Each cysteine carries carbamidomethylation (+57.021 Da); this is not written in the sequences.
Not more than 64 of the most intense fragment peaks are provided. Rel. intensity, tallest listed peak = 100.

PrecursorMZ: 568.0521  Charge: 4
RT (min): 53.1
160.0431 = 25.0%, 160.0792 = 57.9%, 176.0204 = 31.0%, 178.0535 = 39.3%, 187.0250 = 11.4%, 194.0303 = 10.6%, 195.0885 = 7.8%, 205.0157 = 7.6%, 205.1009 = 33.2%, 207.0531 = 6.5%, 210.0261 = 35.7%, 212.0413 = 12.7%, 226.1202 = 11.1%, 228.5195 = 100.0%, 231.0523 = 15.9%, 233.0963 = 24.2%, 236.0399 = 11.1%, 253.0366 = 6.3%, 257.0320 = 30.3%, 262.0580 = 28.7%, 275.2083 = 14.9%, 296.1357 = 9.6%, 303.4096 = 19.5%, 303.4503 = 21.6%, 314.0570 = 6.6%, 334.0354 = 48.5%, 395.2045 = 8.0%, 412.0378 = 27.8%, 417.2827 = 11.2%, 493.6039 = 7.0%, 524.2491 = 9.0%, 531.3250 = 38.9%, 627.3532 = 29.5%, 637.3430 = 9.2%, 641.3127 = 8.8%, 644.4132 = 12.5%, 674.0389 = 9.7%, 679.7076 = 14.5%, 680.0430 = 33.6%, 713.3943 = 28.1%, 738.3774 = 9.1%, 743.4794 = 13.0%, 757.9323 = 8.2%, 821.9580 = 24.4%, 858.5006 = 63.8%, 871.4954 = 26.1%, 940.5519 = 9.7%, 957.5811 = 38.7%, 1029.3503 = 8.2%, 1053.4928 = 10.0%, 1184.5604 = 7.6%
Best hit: MTTGHVEIEADKVDVLNAAKK [confident]
Error: +0.4 ppm | Matched intensity: 37% | Bond coverage: 11 of 20 | Species: Drosophila virilis | Residues the ladder does not order: T3-H5, E7-K12
What each peak is:
205.1009: a2
233.0963: b2
275.2083: y2
296.1357: int TGH
395.2045: int TGHV
417.2827: y4
531.3250: y5
644.4132: y6
679.7076: y19^3
680.0430: y19^3 M+1
713.3943: y20^3
743.4794: y7
821.9580: y15^2
858.5006: y8
871.4954: y16^2
940.5519: y9-17
957.5811: y9

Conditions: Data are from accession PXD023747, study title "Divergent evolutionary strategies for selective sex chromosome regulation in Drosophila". Source organism: Drosophila virilis. Recorded for this sample: treatment: FLAG pull-down of MSL2vir-FLAG; extract: anti-FLAG affinity purification, on-bead tryptic digest. enzyme=trypsin. Tandem mass spectra were obtained on Q Exactive HF by means of HCD fragmentation.